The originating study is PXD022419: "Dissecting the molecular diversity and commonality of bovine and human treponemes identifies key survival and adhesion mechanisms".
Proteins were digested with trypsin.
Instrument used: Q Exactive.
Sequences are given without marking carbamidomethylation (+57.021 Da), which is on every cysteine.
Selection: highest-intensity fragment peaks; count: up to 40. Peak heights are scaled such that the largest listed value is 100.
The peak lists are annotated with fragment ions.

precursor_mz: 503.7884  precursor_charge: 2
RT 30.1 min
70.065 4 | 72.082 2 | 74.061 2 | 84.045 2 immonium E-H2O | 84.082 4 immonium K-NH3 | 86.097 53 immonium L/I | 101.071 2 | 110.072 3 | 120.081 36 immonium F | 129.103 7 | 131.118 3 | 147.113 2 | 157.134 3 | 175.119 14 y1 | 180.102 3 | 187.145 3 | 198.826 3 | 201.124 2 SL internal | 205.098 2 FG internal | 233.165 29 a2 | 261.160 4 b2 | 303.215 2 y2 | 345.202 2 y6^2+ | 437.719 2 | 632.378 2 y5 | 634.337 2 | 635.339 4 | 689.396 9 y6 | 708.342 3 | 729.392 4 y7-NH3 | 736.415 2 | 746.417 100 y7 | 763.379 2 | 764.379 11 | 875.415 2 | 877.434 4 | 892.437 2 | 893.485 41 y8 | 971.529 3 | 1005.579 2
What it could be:
1. LFGGESLKR | 0.99
Theoretical neutral mass: 1005.5607 Da; Explained intensity: 81%; Bond coverage: 6 of 8; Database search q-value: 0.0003; Residues the ladder does not order: E5-L7